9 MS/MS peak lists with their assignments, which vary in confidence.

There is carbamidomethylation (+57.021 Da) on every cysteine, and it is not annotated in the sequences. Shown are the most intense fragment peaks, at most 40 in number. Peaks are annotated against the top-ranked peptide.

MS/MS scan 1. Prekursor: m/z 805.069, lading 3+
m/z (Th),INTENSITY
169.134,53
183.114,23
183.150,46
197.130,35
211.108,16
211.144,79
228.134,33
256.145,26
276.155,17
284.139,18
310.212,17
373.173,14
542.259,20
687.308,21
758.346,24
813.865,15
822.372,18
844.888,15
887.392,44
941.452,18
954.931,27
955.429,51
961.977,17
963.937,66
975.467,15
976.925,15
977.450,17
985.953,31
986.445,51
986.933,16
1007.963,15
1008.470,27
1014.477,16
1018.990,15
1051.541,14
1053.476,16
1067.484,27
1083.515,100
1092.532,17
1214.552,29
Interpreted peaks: 758.346: y6; 887.392: y7; 1083.515: y9; 542.259: y9++; 373.173: b4; 975.467: b9; 310.212: internal IPV
Assignment: SGVEVLFNELEIPVEEYSFGR
Confidence in the match: probable, 90%
Theoretical neutral mass: 2412.1849 Da; Bond coverage: 5 of 20

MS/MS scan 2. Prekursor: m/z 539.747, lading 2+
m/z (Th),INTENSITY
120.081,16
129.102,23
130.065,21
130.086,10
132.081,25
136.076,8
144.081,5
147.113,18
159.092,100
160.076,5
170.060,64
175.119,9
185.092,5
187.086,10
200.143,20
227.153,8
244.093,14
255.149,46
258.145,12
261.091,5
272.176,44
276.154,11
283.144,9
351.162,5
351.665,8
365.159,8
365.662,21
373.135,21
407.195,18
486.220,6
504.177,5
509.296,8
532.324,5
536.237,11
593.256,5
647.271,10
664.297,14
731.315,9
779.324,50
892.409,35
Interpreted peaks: 147.113: y1; 276.154: y2; 407.195: y3; 536.237: y4; 664.297: y5; 779.324: y6; 892.409: y7; 129.102: y1-H2O; 130.086: y1-NH3; 258.145: y2-H2O; 647.271: y5-NH3; 272.176: a2; 244.093: internal DQ; 261.091: internal EM; 373.135: internal DQE; 486.220: internal LDQE; 504.177: internal DQEM; 159.092: imm W
Assignment: WLDQEMEK
Confidence in the match: confident, 99%
Theoretical neutral mass: 1077.4801 Da; Bond coverage: 7 of 7

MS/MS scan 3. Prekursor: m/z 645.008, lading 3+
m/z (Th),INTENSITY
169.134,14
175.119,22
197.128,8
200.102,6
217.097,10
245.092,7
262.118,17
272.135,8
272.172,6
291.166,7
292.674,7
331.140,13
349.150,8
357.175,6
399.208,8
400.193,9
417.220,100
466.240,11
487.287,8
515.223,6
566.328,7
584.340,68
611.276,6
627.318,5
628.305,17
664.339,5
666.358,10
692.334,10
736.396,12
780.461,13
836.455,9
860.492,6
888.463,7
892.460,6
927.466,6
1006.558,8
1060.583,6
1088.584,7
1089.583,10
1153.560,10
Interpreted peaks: 291.166: y3; 487.287: y5; 584.340: y6; 292.674: y6++; 780.461: y8; 1006.558: y10; 736.396: y14++; 836.455: y16++; 262.118: b2; 349.150: b3; 927.466: b8; 1153.560: b10; 566.328: y6-H2O; 245.092: b2-NH3; 331.140: b3-H2O; 169.134: internal PV-CO; 197.128: internal PV; 466.240: internal PRPD; 692.334: internal PRPDPE
Assignment: FNSLPRPDPEPVPPVGSK
Confidence in the match: probable, 90%
Theoretical neutral mass: 1932.0105 Da; Bond coverage: 8 of 17

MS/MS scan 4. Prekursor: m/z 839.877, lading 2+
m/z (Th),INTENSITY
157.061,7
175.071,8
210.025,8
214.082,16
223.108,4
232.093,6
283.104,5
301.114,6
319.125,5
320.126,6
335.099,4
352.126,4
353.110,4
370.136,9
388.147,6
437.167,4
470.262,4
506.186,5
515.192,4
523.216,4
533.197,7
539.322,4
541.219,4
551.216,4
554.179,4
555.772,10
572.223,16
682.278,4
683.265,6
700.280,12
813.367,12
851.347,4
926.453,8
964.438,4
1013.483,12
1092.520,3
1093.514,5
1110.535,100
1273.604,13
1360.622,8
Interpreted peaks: 1360.622: y11; 175.071: b2; 232.093: b3; 319.125: b4; 157.061: b2-H2O; 214.082: b3-H2O; 301.114: b4-H2O
Assignment: SSGSTTELHCVTDER
Confidence in the match: possible, 60%

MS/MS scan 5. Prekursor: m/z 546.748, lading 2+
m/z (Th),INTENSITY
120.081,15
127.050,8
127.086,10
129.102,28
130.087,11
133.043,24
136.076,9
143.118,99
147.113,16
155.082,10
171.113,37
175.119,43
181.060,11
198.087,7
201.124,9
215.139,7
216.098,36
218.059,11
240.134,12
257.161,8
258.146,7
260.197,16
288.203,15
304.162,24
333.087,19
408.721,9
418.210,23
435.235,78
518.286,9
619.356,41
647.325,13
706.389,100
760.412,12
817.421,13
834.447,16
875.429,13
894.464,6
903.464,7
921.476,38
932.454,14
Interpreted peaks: 147.113: y1; 260.197: y2; 518.286: y4; 647.325: y5; 760.412: y6; 875.429: y7; 932.454: y8; 218.059: b2; 333.087: b3; 129.102: y1-H2O; 130.087: y1-NH3; 133.043: a1
Assignment: CGDLEEELK
Confidence in the match: confident, 99%
Theoretical neutral mass: 1091.4805 Da; Bond coverage: 7 of 8

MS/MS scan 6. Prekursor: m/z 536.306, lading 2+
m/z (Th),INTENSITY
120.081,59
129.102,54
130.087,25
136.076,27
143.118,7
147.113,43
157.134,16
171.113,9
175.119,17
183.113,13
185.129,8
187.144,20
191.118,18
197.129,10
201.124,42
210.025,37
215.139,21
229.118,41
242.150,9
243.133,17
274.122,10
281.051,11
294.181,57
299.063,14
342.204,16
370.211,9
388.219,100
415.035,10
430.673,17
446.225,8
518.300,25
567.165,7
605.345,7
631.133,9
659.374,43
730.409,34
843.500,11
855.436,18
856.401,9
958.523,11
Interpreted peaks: 147.113: y1; 388.219: y4; 659.374: y7; 730.409: y8; 843.500: y9; 958.523: y10; 229.118: b2; 342.204: b3; 129.102: y1-H2O; 130.087: y1-NH3; 370.211: y4-H2O; 242.150: y5-H2O++; 201.124: a2; 157.134: internal LA-CO; 185.129: internal LA; 187.144: internal TL-CO; 197.129: internal TL-H2O; 215.139: internal TL
Assignment: LDLAGTLPGSK
Confidence in the match: confident, 99%
Theoretical neutral mass: 1070.5972 Da; Bond coverage: 6 of 10

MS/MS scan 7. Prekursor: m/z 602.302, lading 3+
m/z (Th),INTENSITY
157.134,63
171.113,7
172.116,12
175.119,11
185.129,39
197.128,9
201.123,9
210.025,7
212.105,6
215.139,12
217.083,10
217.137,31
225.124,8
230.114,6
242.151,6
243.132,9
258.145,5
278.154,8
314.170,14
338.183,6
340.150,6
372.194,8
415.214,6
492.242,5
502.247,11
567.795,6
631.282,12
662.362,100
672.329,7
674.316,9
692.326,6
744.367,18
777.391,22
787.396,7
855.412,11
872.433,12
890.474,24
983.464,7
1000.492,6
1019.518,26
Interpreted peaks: 278.154: y2; 415.214: y3; 502.247: y4; 631.282: y5; 744.367: y6; 872.433: y7; 1000.492: y8; 171.113: b2; 692.326: b6; 855.412: y7-NH3; 983.464: y8-NH3; 674.316: b6-H2O; 787.396: b7-H2O
Assignment: LGTQEYLQQLESHMK
Confidence in the match: confident, 99%
Theoretical neutral mass: 1803.8825 Da; Bond coverage: 9 of 14

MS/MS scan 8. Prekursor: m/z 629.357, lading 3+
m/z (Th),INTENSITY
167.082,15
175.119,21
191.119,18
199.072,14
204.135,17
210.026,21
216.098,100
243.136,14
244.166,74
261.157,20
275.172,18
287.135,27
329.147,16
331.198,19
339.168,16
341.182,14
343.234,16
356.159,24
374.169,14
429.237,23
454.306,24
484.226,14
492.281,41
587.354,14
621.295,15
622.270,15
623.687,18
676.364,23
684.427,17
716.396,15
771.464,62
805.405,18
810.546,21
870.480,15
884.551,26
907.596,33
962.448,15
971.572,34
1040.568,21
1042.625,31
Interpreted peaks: 204.135: y2; 275.172: y3; 244.166: y5++; 810.546: y8; 907.596: y9; 454.306: y9++; 870.480: b16++; 484.226: b4-H2O; 622.270: b5-NH3; 962.448: b8-NH3; 623.687: precursor-NH3+++; 341.182: internal PDK
Assignment: QMELHPDKPPILLVAGK
Confidence in the match: probable, 90%
Theoretical neutral mass: 1885.0495 Da; Bond coverage: 6 of 16

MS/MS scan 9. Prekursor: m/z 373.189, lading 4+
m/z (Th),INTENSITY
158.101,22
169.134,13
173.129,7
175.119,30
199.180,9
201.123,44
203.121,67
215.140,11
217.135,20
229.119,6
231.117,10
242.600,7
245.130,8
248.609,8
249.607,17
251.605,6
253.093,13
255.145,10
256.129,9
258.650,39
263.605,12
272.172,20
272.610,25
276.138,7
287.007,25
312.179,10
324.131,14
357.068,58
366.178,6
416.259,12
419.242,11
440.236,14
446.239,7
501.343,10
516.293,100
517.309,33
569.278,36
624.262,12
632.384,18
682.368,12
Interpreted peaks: 175.119: y1; 312.179: y2; 440.236: y3; 569.278: y4; 682.368: y5; 324.131: b3; 276.138: y4-H2O++
Assignment: ADHLEELLEQHR
Confidence in the match: confident, 99%
Theoretical neutral mass: 1488.7321 Da; Bond coverage: 6 of 11

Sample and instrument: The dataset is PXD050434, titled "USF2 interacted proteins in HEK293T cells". Sample source (organism): Homo sapiens. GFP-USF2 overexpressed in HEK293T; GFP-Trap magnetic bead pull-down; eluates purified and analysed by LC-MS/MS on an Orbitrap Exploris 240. Experimental condition: strain: HEK293T; material: cells; genotype: overexpression of GFP-USF2; treatment: GFP-Trap pull-down (bait GFP-USF2); extract: GFP-Trap eluate. Digestion: trypsin. Run on Orbitrap Exploris 240, fragmented with HCD.